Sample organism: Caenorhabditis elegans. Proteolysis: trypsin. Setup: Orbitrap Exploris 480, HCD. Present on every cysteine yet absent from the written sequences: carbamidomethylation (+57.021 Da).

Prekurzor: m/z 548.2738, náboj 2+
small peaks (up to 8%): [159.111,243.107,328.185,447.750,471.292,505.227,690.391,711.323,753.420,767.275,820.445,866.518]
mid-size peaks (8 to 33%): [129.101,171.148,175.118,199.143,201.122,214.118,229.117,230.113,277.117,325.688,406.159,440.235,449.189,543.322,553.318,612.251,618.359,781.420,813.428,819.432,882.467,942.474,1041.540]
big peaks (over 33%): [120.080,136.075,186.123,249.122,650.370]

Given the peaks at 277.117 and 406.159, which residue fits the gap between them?
The gap is 129.042, which matches glutamate (E), residue mass 129.043.

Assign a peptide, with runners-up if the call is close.
FEEFSALPR
Conf.: 0.90

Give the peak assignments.
175.118	y1
543.322	y5
690.391	y6
819.432	y7
277.117	b2
406.159	b3
249.122	a2
120.080	F immonium

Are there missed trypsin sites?
No, none.